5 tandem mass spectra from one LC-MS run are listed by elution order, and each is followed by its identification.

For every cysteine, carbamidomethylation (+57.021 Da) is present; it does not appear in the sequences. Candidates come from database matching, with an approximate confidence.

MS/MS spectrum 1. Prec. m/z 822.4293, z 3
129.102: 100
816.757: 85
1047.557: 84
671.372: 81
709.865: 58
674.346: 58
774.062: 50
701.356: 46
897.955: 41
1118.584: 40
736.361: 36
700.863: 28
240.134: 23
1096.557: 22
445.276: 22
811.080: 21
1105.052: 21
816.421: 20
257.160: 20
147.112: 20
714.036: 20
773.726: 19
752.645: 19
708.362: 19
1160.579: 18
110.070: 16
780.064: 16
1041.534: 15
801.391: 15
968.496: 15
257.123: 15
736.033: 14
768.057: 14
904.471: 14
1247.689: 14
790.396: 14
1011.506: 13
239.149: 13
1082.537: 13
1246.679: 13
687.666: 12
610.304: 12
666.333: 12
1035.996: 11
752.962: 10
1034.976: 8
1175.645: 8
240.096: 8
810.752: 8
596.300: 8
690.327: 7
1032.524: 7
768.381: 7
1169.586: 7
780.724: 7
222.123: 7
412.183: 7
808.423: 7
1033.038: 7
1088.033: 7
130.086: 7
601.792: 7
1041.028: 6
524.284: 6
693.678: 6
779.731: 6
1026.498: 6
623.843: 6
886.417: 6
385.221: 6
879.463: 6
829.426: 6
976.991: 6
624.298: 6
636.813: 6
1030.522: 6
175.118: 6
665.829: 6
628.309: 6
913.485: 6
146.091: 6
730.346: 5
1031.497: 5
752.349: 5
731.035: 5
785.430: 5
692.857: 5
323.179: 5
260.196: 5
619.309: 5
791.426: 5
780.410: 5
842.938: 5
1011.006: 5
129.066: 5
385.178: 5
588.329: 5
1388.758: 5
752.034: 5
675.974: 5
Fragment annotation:
147.112  y1 +K
260.196  y2 +L
445.276  y4 +GQ
671.372  y6 +PE
808.423  y7 +H
879.463  y8 +A
1047.557  y10 +PA
524.284  y10(2+)
1118.584  y11 +A
1246.679  y12 +K
623.843  y12(2+)
976.991  y18(2+)
1041.028  y19(2+) +Q
1105.052  y20(2+) +Q
779.731  y21(3+) +Q
257.160  b2 +KQ
385.221  b3 +Q
1082.537  b9
610.304  b10(2+) +H
674.346  b11(2+) +K
709.865  b12(2+) +A
829.426  b15(2+) +PAA
897.955  b16(2+) +H
1011.006  b18(2+) +PE
129.102  y1-H2O
130.086  y1-NH3
1030.522  y10-NH3
904.471  y17-NH3(2+)
968.496  y18-NH3(2+)
1032.524  y19-NH3(2+)
1096.557  y20-NH3(2+)
1160.579  y21-NH3(2+)
239.149  b2-H2O
240.134  b2-NH3
624.298  b5-NH3
601.792  b10-NH3(2+)
665.829  b11-NH3(2+)
700.863  b12-H2O(2+)
701.356  b12-NH3(2+)
816.421  precursor-H2O(3+)
816.757  precursor-NH3(3+)
257.123  internal-QQ
323.179  internal-GHK
412.183  internal-PEGQ
110.070  imm. H
780.064  y21(3+) iso1
1041.534  y19(2+) iso1
1247.689  y12 iso1
Top candidate: KQQQQQQQGHKAPAAHPEGQLK, 99%

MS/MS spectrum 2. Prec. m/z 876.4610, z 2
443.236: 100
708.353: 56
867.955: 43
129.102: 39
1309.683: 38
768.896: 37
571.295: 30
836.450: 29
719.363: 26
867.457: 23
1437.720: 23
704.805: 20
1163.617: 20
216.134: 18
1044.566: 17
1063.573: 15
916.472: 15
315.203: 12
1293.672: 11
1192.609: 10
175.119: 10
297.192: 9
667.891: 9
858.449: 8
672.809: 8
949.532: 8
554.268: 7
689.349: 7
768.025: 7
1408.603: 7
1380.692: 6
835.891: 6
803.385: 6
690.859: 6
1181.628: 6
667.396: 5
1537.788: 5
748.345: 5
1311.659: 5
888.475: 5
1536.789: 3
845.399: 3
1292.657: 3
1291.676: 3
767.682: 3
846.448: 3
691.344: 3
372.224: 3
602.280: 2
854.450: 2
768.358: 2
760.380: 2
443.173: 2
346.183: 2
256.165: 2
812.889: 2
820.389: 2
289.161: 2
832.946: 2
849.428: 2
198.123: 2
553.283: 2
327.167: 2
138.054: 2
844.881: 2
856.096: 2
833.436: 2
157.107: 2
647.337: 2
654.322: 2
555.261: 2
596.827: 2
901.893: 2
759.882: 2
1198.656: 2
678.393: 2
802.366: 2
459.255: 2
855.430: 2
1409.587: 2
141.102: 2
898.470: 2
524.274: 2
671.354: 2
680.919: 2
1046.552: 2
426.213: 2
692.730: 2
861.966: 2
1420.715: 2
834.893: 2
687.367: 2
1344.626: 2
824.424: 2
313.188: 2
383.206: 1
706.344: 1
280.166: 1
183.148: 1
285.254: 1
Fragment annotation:
175.119  y1 +R
289.161  y3 +GG
346.183  y4 +G
443.236  y5 +P
571.295  y6 +Q
708.353  y7 +H
836.450  y8 +K
949.532  y9 +I
1063.573  y10 +N
1192.609  y11 +E
1293.672  y12 +T
647.337  y12(2+)
1380.692  y13 +S
690.859  y13(2+)
1437.720  y14 +G
719.363  y14(2+)
1536.789  y15 +V
768.896  y15(2+)
832.946  y16(2+) +K
216.134  b2 +SK
315.203  b3 +V
372.224  b4 +G
459.255  b5 +S
689.349  b7 +TE
803.385  b8 +N
916.472  b9 +I
1044.566  b10 +K
1181.628  b11 +H
1309.683  b12 +Q
157.107  y1-H2O
426.213  y5-NH3
554.268  y6-NH3
1046.552  y10-NH3
760.380  y15-NH3(2+)
824.424  y16-NH3(2+)
198.123  b2-H2O
297.192  b3-H2O
898.470  b9-H2O
1163.617  b11-H2O
1291.676  b12-H2O
1292.657  b12-NH3
888.475  a9
867.457  precursor-H2O(2+)
867.955  precursor-NH3(2+)
1537.788  y15 iso1
Top candidate: SKVGSTENIKHQPGGGR, 99%

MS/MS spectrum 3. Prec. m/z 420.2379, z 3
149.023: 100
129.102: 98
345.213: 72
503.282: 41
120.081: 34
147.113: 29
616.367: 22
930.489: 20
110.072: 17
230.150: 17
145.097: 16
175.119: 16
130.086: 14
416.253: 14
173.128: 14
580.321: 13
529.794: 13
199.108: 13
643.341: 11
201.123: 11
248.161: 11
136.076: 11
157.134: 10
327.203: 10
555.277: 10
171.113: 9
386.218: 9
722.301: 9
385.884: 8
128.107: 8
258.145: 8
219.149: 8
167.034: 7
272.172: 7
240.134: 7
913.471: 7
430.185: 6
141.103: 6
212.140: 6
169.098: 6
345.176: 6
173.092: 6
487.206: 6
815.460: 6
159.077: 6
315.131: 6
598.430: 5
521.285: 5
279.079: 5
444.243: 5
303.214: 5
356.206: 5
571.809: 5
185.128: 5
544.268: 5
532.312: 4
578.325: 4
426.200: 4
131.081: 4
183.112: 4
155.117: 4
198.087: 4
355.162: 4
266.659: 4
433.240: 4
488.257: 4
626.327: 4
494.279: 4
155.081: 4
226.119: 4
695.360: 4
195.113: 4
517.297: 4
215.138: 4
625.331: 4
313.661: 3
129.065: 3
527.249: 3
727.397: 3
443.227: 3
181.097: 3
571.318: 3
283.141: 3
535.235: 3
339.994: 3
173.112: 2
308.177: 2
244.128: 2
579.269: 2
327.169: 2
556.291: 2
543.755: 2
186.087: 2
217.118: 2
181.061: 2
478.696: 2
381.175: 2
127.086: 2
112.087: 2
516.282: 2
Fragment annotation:
147.113  y1 +K
248.161  y2 +T
345.213  y3 +P
173.112  y3(2+)
416.253  y4 +A
503.282  y5 +S
616.367  y6 +L
815.460  y8 +AQ
930.489  y9 +D
529.794  y10(2+) +K
580.321  y11(2+) +T
201.123  b2 +VT
444.243  b4 +KD
258.145  b5(2+) +A
643.341  b6 +Q
129.102  y1-H2O
130.086  y1-NH3
230.150  y2-H2O
327.203  y3-H2O
727.397  y7-NH3
913.471  y9-NH3
521.285  y10-NH3(2+)
571.318  y11-H2O(2+)
571.809  y11-NH3(2+)
183.112  b2-H2O
625.331  b6-H2O
313.661  b6-NH3(2+)
173.128  a2
315.131  internal-DAQ
327.169  internal-TKD-H2O
345.176  internal-TKD
443.227  internal-KDAQ
Top candidate: VTKDAQLSAPTK, 99%

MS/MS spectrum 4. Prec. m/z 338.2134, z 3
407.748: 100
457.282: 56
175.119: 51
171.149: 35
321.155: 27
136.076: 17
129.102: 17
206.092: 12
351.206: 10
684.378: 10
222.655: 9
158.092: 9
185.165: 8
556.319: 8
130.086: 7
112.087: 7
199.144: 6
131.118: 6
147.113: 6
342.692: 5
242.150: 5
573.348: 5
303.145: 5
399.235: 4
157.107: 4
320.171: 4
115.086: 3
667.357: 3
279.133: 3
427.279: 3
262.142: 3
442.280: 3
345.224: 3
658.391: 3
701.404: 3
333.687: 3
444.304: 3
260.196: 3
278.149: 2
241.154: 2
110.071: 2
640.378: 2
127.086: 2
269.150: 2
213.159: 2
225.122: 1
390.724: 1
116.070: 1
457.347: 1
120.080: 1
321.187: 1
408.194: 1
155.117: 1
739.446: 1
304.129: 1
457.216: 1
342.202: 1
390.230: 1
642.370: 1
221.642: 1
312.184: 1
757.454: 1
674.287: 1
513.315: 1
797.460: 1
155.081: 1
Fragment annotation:
175.119  y1 +R
444.304  y3 +LR
222.655  y3(2+)
573.348  y4 +E
701.404  y5 +Q
351.206  y5(2+)
407.748  y6(2+) +L
457.282  y7(2+) +V
199.144  b2 +VV
157.107  y1-H2O
158.092  y1-NH3
427.279  y3-NH3
556.319  y4-NH3
684.378  y5-NH3
342.202  y5-H2O(2+)
342.692  y5-NH3(2+)
797.460  y6-NH3
399.235  y6-NH3(2+)
171.149  a2
185.165  internal-VL-CO
213.159  internal-VL
242.150  internal-LQ
112.087  imm. R-NH3
Top candidate: VVLQELRR, 99%

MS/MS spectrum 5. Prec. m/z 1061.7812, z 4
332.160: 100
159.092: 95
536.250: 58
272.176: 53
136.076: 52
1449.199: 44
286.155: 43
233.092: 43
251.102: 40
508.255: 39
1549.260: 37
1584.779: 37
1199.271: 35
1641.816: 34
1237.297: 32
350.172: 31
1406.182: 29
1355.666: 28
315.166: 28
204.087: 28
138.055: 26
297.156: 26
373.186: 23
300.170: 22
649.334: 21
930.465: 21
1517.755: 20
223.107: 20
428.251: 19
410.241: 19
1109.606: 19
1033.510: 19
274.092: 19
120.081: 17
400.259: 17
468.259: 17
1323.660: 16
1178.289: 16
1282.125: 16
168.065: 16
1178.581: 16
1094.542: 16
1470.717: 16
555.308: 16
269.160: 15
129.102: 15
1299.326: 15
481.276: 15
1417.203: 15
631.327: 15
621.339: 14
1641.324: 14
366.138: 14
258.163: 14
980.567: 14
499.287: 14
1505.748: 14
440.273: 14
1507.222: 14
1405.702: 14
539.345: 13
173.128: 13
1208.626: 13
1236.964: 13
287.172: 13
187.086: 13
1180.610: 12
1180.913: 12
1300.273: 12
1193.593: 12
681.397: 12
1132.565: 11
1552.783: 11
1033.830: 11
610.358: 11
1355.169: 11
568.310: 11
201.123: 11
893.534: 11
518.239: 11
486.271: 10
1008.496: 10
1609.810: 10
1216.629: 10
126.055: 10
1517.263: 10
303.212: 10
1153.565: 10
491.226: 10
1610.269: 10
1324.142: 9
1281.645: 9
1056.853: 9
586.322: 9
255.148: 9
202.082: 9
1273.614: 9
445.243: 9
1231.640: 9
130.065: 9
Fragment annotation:
303.212  y2 +RK
440.273  y3 +H
539.345  y4 +V
893.534  y8
980.567  y9 +S
1109.606  y10 +E
555.308  y10(2+)
930.465  y16(2+)
1153.565  y19(2+) +M(+15.99)WI
1281.645  y21(2+) +QQ
1355.169  y22(2+) +F
1405.702  y23(2+) +T
1449.199  y24(2+) +S
1505.748  y25(2+) +L
1549.260  y26(2+) +S
1584.779  y27(2+) +A
1056.853  y27(3+)
1641.324  y28(2+) +L
1094.542  y28(3+)
1199.271  y32(3+)
1236.964  y33(3+) +I
251.102  b2 +YS
350.172  b3 +V
536.250  b4 +W
649.334  b5 +I
129.102  y1-H2O
410.241  y7-NH3(2+)
1417.203  y24-CH4SO(2+)
1517.263  y26-CH4SO(2+)
1552.783  y27-CH4SO(2+)
233.092  b2-H2O
332.160  b3-H2O
518.239  b4-H2O
631.327  b5-H2O
1216.629  b12-H2O
223.107  a2
508.255  a4
621.339  a5
173.128  internal-SI-CO
201.123  internal-SI
202.082  internal-GGS
258.163  internal-VW-CO
272.176  internal-WI-CO
286.155  internal-VW
300.170  internal-WI
315.166  internal-IGGS
373.186  internal-SVW
486.271  internal-SVWI
120.081  imm. F
136.076  imm. Y
159.092  imm. W
1237.297  y33(3+) iso1
1355.666  y22(2+) iso1
1517.755  y26-CH4SO(2+) iso1
1641.816  y28(2+) iso1
Top candidate: YSVWIGGSILASLSTFQQM(+15.99)WISKQEYDESGPSIVHRK, 98%

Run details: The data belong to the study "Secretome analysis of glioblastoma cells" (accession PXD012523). Source organism: Homo sapiens. The study asks which proteins glioblastoma cells secrete under hypoxia in a PERK-dependent way. Conditioned serum-free media from LN308 cells were collected after 72 h under hypoxia or normoxia, with or without the PERK inhibitor GSK2606414, and analysed by label-free shotgun proteomics. The sample: strain: LN308 glioblastoma cell line; material: conditioned medium (secretome); medium: serum-free DMEM; extract: ethanol-precipitated proteins, tryptic digest. Peptides were produced with trypsin as the protease. Spectra were recorded on Q Exactive using HCD fragmentation.